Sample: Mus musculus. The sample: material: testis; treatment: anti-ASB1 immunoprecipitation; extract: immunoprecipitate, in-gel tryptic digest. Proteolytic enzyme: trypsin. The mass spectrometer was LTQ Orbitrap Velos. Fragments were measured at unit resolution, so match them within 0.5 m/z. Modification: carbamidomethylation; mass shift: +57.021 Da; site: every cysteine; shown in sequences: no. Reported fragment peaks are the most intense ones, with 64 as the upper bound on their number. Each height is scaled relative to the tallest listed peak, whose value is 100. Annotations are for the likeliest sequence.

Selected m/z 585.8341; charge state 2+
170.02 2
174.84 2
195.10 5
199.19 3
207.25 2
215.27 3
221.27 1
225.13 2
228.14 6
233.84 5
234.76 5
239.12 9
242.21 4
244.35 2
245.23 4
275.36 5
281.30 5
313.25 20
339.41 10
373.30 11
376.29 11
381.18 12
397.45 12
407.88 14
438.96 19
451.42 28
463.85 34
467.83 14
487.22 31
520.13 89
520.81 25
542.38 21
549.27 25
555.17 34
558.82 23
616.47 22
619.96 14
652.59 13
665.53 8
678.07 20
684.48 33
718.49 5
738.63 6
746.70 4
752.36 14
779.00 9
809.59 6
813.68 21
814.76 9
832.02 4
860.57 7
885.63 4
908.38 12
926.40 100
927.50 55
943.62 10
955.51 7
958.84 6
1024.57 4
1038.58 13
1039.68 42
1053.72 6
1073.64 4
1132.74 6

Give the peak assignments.
* 225.13 = b2-NH3
* 242.21 = b2
* 245.23 = y2
* 313.25 = b3
* 487.22 = y4
* 555.17 = b5
* 616.47 = y5
* 684.48 = b6
* 813.68 = b7
* 814.76 = b7 iso1
* 926.40 = b8
* 927.50 = b8 iso1
* 1039.68 = b9

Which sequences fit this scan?
IQALEEELLL (very high, 99%)